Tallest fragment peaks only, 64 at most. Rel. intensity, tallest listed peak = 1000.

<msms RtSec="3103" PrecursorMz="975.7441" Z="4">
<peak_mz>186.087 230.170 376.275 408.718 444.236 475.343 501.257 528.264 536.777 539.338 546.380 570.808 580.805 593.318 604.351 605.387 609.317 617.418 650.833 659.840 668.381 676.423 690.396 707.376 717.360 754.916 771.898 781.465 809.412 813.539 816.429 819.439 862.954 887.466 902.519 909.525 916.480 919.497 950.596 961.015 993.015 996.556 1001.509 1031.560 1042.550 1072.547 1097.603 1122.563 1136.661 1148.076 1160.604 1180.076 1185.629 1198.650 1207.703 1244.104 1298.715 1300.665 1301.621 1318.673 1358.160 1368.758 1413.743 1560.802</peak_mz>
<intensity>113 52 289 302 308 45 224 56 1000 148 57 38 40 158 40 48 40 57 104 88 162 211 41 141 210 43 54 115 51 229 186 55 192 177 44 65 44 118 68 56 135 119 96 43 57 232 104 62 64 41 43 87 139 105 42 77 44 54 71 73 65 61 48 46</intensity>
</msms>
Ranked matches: {"[+229.1629]-AEATDVANAILDGADC[+57.0215]VM[+15.9949]LSEETAAGEHPVAAVK[+229.1629]": 0.99}
Molecular formula: C159[13C]8H273N41[15N]2O59S2
Calculated monoisotopic mass: 3898.9334 Da
Mass error: +3.6 ppm
Intensity explained: 45%
Cleavages seen: 25 of 33
From protein: Pyruvate kinase (pyk, A0A6P1ZEY1)
Position in protein: 294-327
Taxon: Oceanidesulfovibrio marinus
Order not fixed by the main ion series: A1-D5, G13-A14, T23-A24, G26-E27, P29-V30
Ions assigned: y1 (376.275) | y2 (475.343) | y3 (546.380) | y4 (617.418) | y6 (813.539) | y7 (950.596) | y9 (1136.661) | y10 (1207.703) | y10 2+ (604.351) | y12 2+ (690.396) | y13 2+ (754.916) | y14 2+ (819.439) | y15 2+ (862.954) | y16 2+ (919.497) | y17 2+ (993.015) | y18 2+ (1042.550) | y19 2+ (1122.563) | y20 2+ (1180.076) | y22 2+ (1244.104) | y23 2+ (1301.621) | y24 2+ (1358.160) | b5 (717.360) | b6 (816.429) | b7 (887.466) | b8 (1001.509) | b9 (1072.547) | b10 (1185.629) | b11 (1298.715) | b12 (1413.743) | y17-CH4SO 2+ (961.015) | y20-CH4SO 2+ (1148.076) | internal AN (186.087) | intact tag (230.170)

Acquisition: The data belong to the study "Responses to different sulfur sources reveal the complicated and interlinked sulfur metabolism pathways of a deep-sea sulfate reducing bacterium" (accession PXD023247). Sampled organism(s): Oceanidesulfovibrio marinus. Protein digestion was performed with trypsin. Tandem mass spectra were obtained on Q Exactive Plus by means of HCD fragmentation.